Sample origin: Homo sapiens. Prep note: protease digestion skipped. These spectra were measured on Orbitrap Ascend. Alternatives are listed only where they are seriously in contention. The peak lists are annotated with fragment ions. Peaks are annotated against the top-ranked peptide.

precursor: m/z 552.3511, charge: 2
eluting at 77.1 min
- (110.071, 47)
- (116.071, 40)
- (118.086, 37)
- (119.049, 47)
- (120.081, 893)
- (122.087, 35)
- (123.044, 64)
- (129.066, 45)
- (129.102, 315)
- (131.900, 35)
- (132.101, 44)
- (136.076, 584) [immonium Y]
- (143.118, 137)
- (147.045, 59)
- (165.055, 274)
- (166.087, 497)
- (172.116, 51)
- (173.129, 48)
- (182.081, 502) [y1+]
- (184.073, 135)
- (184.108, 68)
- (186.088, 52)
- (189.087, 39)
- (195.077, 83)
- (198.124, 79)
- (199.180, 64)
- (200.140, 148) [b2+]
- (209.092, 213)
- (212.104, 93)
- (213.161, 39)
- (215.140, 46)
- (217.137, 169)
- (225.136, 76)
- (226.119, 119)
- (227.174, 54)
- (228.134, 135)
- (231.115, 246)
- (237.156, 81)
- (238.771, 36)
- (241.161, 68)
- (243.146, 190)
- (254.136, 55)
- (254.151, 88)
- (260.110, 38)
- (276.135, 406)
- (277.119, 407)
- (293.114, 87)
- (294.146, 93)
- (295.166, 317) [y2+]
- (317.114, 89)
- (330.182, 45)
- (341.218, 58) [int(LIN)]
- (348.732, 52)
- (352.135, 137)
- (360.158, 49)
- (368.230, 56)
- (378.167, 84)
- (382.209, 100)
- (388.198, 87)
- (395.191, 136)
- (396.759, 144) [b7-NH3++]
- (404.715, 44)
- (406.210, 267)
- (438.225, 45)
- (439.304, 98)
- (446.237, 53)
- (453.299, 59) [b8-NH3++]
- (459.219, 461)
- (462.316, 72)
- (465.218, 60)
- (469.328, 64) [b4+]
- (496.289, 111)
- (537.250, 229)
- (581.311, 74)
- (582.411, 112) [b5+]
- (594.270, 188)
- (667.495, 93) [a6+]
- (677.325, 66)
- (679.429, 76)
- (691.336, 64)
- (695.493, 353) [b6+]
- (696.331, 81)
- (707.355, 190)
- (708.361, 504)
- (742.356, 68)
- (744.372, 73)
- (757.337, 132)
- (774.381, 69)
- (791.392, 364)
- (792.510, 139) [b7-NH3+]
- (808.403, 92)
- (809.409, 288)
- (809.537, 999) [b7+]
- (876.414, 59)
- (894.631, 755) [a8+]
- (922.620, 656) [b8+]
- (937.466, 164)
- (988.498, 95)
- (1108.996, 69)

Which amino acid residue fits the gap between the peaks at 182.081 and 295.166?
The peaks are 113.085 apart, matching leucine or isoleucine (L/I) with residue mass 113.084.

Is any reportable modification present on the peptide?
Modifications to report: none.

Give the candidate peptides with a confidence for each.
AKRLLINLY
P(correct): 99%